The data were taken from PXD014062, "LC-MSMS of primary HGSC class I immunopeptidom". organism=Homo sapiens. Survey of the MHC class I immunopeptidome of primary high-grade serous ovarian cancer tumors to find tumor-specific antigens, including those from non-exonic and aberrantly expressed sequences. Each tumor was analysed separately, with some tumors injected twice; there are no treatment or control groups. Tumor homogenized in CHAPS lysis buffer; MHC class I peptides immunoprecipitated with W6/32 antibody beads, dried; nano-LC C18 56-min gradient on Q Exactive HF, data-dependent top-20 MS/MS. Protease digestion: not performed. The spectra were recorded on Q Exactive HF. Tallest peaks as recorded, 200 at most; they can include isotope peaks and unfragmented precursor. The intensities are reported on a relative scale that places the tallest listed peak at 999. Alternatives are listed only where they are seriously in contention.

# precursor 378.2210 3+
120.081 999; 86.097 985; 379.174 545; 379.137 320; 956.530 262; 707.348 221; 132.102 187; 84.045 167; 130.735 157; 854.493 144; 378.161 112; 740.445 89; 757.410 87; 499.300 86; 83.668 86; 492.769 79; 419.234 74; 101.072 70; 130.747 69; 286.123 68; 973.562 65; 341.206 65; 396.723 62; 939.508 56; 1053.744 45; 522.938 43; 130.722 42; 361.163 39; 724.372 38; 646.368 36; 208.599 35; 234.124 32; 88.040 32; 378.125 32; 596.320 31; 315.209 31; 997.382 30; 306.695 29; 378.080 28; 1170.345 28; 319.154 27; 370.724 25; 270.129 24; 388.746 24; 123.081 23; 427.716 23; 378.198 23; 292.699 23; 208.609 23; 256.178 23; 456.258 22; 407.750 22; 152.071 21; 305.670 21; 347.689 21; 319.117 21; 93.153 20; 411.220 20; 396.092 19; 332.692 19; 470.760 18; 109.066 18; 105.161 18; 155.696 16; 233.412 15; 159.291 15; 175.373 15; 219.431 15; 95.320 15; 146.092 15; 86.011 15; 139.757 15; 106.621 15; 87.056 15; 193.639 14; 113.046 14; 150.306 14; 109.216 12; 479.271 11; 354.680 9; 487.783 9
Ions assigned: y1 +L at 132.102, b2 +VR at 256.178, b4 +KD at 499.300, b5++ +L at 306.695, b6 +Q at 740.445, b6++ at 370.724, b7 +N at 854.493, b7-NH3++ at 419.234, b8-NH3++ at 492.769, Imm-Q-NH3 at 84.045, Imm-L/I at 86.097, Imm-N at 87.056, Imm-D at 88.040, Imm-Q at 101.072, Imm-F at 120.081
Candidate peptides:
1) VRKDLQNFL, probability 99%
Elemental formula: C51H85N15O14
Bond coverage: 6 of 8
Protein: Protein S100-A9 (S100A9, P06702)
Species: Homo sapiens
Precursor neutral mass: 1131.641 Da
Stretches of unproven order: V1-R2, K3-D4